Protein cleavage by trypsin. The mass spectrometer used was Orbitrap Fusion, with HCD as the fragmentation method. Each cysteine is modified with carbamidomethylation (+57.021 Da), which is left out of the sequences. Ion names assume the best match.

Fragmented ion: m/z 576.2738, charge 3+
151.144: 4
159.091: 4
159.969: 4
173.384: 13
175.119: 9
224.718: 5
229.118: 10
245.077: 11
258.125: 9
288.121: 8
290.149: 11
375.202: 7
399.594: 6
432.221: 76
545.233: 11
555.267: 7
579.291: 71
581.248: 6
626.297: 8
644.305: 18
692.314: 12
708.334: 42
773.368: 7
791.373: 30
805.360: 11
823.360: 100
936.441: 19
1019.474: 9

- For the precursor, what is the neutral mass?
  The calculation (m/z − 1.00728) × 3 returns 1725.800 Da.

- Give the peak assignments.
  175.119 is y1+ +R, 375.202 is y3+ +AE, 432.221 is y4+ +G, 579.291 is y5+ +F, 290.149 is y5++, 708.334 is y6+ +E, 823.360 is y7+ +D, 936.441 is y8+ +L, 258.125 is b2+ +WA, 644.305 is b6+, 791.373 is b7+ +F, 1019.474 is b9+ +LD, 626.297 is b6-H2O+, 773.368 is b7-H2O+, 229.118 is LD internal, 245.077 is DE internal, 288.121 is TDA internal, 159.091 is imm. W

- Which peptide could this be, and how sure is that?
  WAVTDAFLDEFGAER
Confidence: very strong, 99%